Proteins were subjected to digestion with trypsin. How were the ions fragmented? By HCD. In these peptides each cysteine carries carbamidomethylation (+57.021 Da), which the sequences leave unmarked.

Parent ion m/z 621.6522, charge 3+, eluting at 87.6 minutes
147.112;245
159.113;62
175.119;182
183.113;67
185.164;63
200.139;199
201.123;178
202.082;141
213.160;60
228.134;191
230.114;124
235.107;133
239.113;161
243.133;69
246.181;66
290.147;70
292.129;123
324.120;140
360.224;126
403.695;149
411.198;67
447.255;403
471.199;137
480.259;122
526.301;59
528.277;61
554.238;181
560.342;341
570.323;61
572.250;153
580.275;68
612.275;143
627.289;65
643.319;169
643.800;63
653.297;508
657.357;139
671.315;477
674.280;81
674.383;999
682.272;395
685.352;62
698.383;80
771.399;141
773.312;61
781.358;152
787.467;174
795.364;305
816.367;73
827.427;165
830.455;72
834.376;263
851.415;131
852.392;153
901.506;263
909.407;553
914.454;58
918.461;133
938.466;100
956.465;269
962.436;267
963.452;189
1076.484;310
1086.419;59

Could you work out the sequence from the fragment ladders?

The precursor's neutral mass is 1861.935 Da, given m/z 621.6522 and charge 3+.

Reading the y ions from the C-terminus, with water plus a proton (19.018) as the start:
y1 147.112: +128.094 = K
y2 246.181: +99.069 = V
y3 360.224: +114.043 = N
y4 447.255: +87.031 = S
y5 560.342: +113.087 = L/I
y6 674.383: +114.041 = N
y7 787.467: +113.084 = L/I
y8 901.506: +114.039 = N
Beyond the last y ion, up to the whole peptide (MH+): 961.44 = an unassigned stretch

b ladder, read from the N-terminal end, beginning with a proton (1.007):
b ion 471.199: +470.192 = an unassigned stretch
b ion 572.250: +101.051 = T
b ion 671.315: +99.065 = V
b ion 834.376: +163.061 = Y
b ion 962.436: +128.060 = Q
b ion 1076.484: +114.048 = N

These singly charged ions give only part of the sequence: <gap 470.192>TVYQNLNLSNVK. Read L as L or I.

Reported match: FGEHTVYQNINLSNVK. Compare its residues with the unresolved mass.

FGEH accounts for the 470.192 gap (calc. 470.191).
The whole peptide comes to 1861.932 Da, against 1861.935 measured.

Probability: 99%
Peak labels:
m/z 147.112: y1
m/z 246.181: y2
m/z 360.224: y3
m/z 447.255: y4
m/z 560.342: y5
m/z 674.383: y6
m/z 787.467: y7
m/z 901.506: y8
m/z 471.199: b4
m/z 572.250: b5
m/z 671.315: b6
m/z 834.376: b7
m/z 962.436: b8
m/z 1076.484: b9
m/z 657.357: y6-NH3
m/z 554.238: b5-H2O
m/z 653.297: b6-H2O
m/z 816.367: b7-H2O
m/z 643.800: b11-NH3^2+
m/z 643.319: a6
m/z 183.113: TV-H2O internal
m/z 200.139: NI-CO internal
m/z 201.123: TV internal
m/z 202.082: SN internal
m/z 228.134: NI internal
m/z 239.113: HT internal
m/z 292.129: YQ internal